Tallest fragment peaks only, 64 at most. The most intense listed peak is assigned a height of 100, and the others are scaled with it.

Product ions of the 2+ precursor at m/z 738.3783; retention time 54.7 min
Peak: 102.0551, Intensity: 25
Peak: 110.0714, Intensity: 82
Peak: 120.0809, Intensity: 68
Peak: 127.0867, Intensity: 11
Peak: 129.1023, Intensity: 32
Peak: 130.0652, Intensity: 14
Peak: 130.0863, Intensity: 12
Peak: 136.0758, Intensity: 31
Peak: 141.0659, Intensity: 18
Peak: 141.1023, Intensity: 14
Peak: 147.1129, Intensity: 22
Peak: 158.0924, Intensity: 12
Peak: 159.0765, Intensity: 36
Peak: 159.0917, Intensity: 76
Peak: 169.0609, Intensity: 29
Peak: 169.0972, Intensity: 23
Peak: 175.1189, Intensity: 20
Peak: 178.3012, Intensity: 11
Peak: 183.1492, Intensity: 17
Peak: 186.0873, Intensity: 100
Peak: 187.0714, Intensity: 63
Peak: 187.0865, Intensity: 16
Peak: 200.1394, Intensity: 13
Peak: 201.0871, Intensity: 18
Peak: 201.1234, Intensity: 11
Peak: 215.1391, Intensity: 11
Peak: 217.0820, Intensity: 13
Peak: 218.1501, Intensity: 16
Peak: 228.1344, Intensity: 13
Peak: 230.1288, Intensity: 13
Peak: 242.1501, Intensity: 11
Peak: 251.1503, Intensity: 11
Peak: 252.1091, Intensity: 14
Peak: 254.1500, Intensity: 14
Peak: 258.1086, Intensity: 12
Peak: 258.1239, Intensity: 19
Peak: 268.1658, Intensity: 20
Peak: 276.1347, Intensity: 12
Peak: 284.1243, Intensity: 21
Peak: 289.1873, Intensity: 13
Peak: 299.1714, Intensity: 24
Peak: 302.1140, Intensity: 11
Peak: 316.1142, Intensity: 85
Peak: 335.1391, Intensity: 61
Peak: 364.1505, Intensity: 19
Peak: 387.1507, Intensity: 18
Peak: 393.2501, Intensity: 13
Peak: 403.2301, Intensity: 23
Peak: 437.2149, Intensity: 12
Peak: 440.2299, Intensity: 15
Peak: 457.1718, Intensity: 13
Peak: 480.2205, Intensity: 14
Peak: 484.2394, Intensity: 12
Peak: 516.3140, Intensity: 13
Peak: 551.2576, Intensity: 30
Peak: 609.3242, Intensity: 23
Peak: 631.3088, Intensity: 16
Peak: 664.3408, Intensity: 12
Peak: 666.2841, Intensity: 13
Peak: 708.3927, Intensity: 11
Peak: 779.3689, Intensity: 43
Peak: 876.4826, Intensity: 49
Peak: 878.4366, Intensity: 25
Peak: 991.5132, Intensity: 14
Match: ANLWDPAVSEFVK
Match confidence: almost certain, 99%
Mods: none; Elemental formula: C69H102N16O20; Monoisotopic mass: 1474.7456 Da; Matched intensity: 38%; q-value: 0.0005; Measured neutral mass: 1474.742 Da; Specificity: one end was not made by the enzyme
Fragment matches:
102.0551 → imm E
120.0809 → imm F
129.1023 → y1-H2O
130.0863 → y1-NH3
147.1129 → y1
158.0924 → a2
159.0917 → imm W
169.0609 → b2-NH3
186.0873 → b2
268.1658 → internal-PAV
284.1243 → internal-DPA
299.1714 → b3
364.1505 → internal-SEF
393.2501 → y3
484.2394 → internal-PAVSE
609.3242 → y5
631.3088 → internal-PAVSEF
708.3927 → y6
876.4826 → y8
991.5132 → y9

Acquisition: Sample organism: Scylla paramamosain. Digestion protease: trypsin. MS2 spectra: HCD, acquired on Orbitrap Fusion Lumos.